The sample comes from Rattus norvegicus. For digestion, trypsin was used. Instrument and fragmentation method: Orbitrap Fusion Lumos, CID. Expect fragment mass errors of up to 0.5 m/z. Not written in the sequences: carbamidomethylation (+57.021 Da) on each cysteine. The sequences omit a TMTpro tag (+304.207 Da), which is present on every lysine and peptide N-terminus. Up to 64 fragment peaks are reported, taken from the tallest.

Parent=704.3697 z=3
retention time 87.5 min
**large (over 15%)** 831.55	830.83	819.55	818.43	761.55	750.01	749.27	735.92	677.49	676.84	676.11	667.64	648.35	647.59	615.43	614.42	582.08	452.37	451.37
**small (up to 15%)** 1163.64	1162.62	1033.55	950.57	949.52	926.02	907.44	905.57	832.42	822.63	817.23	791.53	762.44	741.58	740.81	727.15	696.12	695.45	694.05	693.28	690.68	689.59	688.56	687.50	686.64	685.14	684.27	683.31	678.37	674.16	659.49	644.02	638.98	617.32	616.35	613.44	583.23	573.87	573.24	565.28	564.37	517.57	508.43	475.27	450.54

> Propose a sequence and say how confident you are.
CVINNQEMGFYK 99%

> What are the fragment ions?
614.42 is y2, 676.11 is b9²⁺, 451.37 is y1, 582.08 is b7²⁺, 615.43 is y2 iso1, 647.59 is b8²⁺, 749.27 is b10²⁺, 818.43 is y4, 677.49 is b3, 830.83 is b11²⁺, 452.37 is y1 iso1, 761.55 is y3, 517.57 is b6²⁺, 762.44 is y3 iso1, 1033.55 is b6, 791.53 is b4, 475.27 is y5²⁺, 949.52 is y5, 564.37 is b2, 678.37 is b3 iso1, 1162.62 is b7, 905.57 is b5, 659.49 is b3-H2O, 950.57 is y5 iso1

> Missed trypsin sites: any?
Zero.

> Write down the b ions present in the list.
b2, b3, b4, b5, b6, b7, b8, b9, b10 and b11.